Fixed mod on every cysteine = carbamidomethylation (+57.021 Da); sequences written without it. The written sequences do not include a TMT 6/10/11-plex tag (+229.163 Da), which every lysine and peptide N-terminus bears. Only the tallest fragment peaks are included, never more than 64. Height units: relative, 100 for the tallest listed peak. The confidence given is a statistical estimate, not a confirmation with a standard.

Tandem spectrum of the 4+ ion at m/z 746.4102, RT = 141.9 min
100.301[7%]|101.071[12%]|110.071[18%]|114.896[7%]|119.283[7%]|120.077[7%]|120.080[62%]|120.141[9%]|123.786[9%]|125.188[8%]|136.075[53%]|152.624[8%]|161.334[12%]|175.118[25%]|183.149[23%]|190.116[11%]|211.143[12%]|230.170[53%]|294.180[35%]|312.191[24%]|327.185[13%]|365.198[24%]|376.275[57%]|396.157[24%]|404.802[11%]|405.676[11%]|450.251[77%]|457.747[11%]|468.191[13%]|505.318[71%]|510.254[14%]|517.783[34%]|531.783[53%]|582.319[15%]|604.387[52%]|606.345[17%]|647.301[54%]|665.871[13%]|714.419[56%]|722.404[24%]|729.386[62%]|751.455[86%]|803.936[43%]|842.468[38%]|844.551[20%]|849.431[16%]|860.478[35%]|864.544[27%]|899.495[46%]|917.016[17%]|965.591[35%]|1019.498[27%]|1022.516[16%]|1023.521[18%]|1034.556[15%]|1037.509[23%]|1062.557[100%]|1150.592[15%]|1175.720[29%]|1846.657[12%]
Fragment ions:
ion	m/z
y1 +R	175.118
y6	729.386
y6(2+)	365.198
y10(2+)	722.404
y11(2+) +Y	803.936
y12(2+) +L	860.478
y13(2+) +I	917.016
b4	606.345
b6 +QD	849.431
b8 +TS	1037.509
b9 +L	1150.592
b8-18	1019.498
Imm-Q	101.071
Imm-F	120.080
Imm-Y	136.075
cleaved tag	230.170
Best hit: AGFTQDTSLILYEEVKPNLTER
Certainty: 0.90
Runners-up: n/a
Mods: only the fixed ones
Calculated monoisotopic mass: 2981.6115 Da
Error: +0.0 ppm
Share of listed intensity explained: 30%
Cleavages seen: 9 of 21
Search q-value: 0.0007
From protein: Ubiquitin carboxyl-terminal hydrolase 7 (USP7, A0ABI7WNU8)
Protein positions: 729-750
Neutral mass: 2981.612 Da

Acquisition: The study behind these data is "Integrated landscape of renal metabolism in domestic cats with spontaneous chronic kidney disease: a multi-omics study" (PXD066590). Material from Felis catus was analysed. Peptides were produced with trypsin as the protease. Mass spectrometer used: Orbitrap Fusion Lumos.